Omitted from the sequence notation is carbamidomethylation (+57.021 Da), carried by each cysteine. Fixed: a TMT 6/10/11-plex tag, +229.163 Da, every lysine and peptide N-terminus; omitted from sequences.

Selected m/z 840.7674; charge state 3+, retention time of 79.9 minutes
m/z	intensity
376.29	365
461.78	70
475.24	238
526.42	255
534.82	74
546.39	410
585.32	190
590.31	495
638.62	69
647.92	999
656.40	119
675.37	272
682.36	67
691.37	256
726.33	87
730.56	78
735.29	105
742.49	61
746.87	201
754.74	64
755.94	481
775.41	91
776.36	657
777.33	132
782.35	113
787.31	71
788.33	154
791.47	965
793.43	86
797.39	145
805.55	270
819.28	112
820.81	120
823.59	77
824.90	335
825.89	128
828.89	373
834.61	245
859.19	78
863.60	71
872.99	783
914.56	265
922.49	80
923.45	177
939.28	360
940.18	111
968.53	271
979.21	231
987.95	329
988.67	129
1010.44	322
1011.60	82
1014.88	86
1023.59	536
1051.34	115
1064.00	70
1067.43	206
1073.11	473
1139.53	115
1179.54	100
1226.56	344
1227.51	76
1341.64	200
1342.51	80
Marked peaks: {"376.29": "y1", "475.24": "y2", "546.39": "y3", "675.37": "y4", "776.36": "y5", "939.28": "y6", "1010.44": "y7", "1139.53": "y8", "1226.56": "y9", "1341.64": "y10", "735.29": "y11++", "968.53": "y15++", "585.32": "b3", "656.40": "b4", "793.43": "b5", "461.78": "b6++", "1051.34": "b7", "526.42": "b7++", "1179.54": "b8", "590.31": "b8++", "647.92": "b9++", "691.37": "b10++", "755.94": "b11++", "791.47": "b12++", "872.99": "b13++", "923.45": "b14++", "987.95": "b15++", "1023.59": "b16++", "1073.11": "b17++", "775.41": "b5-H2O", "682.36": "b10-H2O++", "746.87": "b11-H2O++", "782.35": "b12-H2O++", "914.56": "b14-H2O++", "1064.00": "b17-H2O++", "1014.88": "b16-NH3++ or b16-H2O++", "777.33": "y5 iso1", "940.18": "y6 iso1", "1011.60": "y7 iso1", "1227.51": "y9 iso1", "1342.51": "y10 iso1"}
Putative peptide: LLEAHEEQN[+0.9840]SEAYTEAVK [0.99]
PTMs: deamidation on N9
Explained intensity: 78%
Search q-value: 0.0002
Protein: Beta-soluble NSF attachment protein (Napb, P28663)

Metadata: Sample origin: Mus musculus. Proteolysis was carried out with trypsin. How were the ions fragmented? By CID. Fragment masses are of low resolution, good to about 0.5 m/z.